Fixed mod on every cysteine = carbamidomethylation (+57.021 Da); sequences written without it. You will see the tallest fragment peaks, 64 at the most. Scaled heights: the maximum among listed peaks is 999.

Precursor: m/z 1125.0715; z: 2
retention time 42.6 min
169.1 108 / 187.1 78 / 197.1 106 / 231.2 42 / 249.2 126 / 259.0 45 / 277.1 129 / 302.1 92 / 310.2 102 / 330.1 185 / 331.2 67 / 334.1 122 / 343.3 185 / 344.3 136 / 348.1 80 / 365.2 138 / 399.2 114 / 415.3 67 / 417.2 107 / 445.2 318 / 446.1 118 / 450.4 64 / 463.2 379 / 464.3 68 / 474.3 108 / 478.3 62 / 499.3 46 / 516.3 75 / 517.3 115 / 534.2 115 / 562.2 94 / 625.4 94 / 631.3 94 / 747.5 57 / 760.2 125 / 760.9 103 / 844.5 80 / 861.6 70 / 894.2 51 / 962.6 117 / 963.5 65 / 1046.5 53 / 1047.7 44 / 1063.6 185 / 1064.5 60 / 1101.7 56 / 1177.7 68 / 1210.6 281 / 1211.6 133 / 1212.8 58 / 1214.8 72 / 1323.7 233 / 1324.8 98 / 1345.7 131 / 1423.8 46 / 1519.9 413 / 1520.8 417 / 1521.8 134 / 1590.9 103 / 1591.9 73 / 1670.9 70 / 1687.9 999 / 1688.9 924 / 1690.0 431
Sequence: EFADVPAPVLFTTNCIMPVK
Assignment confidence: 99%
Formula: C103H161N23O29S2
Calculated monoisotopic mass: 2248.1272 Da
Intensity explained: 67%
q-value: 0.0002
Precursor neutral mass: 2248.128 Da
Residues the ladder does not order: E1-F2, P8-V9, C15-I16, P18-K20
Annotated peaks: {"249.2": "a2+", "277.1": "b2+", "330.1": "b3-H2O+", "343.3": "y3+", "348.1": "b3+", "445.2": "b4-H2O+", "446.1": "b4-H2O+ M+1", "463.2": "b4+", "464.3": "b4+ M+1", "474.3": "y4+", "534.2": "a5+", "562.2": "b5+", "631.3": "a6+", "747.5": "y6+", "861.6": "y7+", "894.2": "y16++", "962.6": "y8+", "963.5": "y8+ M+1", "1046.5": "y9-NH3+", "1063.6": "y9+", "1064.5": "y9+ M+1", "1210.6": "y10+", "1211.6": "y10+ M+1", "1323.7": "y11+", "1324.8": "y11+ M+1", "1519.9": "y13+", "1520.8": "y13+ M+1", "1590.9": "y14+", "1591.9": "y14+ M+1", "1670.9": "y15-NH3+", "1687.9": "y15+", "1688.9": "y15+ M+1"}

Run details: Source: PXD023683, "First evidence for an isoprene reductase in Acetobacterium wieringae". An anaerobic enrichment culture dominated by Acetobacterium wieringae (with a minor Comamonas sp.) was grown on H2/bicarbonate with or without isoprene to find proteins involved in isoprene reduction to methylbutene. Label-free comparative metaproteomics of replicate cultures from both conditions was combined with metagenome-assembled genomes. Proteolysis was carried out with trypsin. Instrument used: Orbitrap Fusion Lumos. Fragmentation used: HCD. MS2 resolution: low (0.5 m/z tolerance).